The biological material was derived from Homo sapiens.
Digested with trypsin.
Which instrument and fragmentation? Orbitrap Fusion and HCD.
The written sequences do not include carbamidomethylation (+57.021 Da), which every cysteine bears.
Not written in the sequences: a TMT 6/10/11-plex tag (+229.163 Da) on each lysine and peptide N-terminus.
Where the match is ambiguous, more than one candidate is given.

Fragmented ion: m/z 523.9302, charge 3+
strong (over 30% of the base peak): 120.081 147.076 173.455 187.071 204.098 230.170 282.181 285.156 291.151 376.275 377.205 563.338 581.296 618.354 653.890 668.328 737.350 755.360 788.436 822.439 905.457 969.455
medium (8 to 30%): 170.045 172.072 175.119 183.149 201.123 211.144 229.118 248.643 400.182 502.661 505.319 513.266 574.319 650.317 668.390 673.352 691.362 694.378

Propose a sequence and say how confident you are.
M[+15.9949]FGSSVDLGNLGQ
Confidence: 99%

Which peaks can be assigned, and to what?
120.081: F immonium
147.076: y1
172.072: internal GN
187.071: y2-NH3
201.123: internal DL-CO
204.098: y2
229.118: internal DL
230.170: cleaved tag
285.156: internal LGN
377.205: b1
400.182: internal DLGN
581.296: b3
650.317: b4-H2O
668.328: b4
691.362: b5-CH4SO
737.350: b5-H2O
755.360: b5
905.457: b7-CH4SO
969.455: b7

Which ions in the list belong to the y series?
y1 and y2.

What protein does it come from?
cAMP-dependent protein kinase type II-alpha regulatory subunit (PRKAR2A, P13861), residues 392 to 404.